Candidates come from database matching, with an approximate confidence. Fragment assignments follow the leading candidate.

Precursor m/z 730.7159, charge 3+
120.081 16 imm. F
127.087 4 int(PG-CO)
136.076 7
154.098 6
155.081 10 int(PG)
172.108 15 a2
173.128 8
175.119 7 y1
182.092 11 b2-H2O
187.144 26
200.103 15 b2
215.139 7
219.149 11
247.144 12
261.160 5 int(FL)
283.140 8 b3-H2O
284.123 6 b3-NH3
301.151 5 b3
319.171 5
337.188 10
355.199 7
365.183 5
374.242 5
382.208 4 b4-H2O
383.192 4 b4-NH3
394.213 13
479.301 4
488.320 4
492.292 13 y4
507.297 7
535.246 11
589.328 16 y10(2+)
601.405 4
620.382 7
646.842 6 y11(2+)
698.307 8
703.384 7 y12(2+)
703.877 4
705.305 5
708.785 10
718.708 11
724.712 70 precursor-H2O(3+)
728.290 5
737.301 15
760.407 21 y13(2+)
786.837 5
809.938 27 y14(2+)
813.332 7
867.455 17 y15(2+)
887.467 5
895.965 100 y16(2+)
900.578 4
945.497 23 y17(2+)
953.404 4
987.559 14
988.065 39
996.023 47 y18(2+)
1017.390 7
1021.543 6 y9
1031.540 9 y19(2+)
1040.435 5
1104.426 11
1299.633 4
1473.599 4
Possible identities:
* QATVGDVNIDRPGFLDFIGR	0.99
PTMs: none
Monoisotopic mass: 2189.1229 Da
Error: +1.3 ppm
Bond coverage: 13 of 19
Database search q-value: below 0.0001
Order taken from the database: P12-D16, F17-G19
Probable second peptide in the scan: FVFILVGPSQSGM[Oxidation]DYSESGR, 3+, precursor 731.35. Ions: b2 247.144, y3 319.171, b3 394.213, b4 507.297, y5 535.246, b5 620.382, y6 698.307, y9 1017.390, y10 1104.426, y14 1473.599

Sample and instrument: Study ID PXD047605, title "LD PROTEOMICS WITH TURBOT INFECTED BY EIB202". Taxonomy: Scophthalmus maximus. Experimental condition: material: liver lipid droplets; time: 48 hours post-injection; treatment: PBS injection (control). The proteins were cleaved with trypsin. The measurements used Q Exactive HF as the mass spectrometer and HCD for fragmentation.